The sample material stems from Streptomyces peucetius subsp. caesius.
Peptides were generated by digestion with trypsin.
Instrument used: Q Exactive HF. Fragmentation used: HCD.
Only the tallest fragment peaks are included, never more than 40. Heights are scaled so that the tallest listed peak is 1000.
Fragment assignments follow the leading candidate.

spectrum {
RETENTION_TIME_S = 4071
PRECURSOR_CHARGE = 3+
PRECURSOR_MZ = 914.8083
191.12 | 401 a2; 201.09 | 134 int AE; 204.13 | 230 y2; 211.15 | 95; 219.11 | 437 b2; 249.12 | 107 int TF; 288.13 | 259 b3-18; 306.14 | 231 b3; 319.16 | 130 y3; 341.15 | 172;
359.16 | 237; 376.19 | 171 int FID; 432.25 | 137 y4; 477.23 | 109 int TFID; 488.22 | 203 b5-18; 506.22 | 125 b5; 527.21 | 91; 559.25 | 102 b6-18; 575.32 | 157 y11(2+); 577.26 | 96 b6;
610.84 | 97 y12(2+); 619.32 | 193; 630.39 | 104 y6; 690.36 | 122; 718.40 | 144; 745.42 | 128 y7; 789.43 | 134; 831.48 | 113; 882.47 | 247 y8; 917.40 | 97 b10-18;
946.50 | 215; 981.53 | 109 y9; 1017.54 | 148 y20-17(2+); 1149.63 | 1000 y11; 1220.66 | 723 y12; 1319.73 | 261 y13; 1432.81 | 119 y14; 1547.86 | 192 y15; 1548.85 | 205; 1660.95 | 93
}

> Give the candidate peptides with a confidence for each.
FASAEADAATFIDLVAPAVHDVVLN[+0.9840]GK
Posterior probability: 99%

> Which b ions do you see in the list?
b2, b3, b5 and b6.

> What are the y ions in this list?
y2, y3, y4, y6, y7, y8, y9, y11, y12, y13, y14 and y15.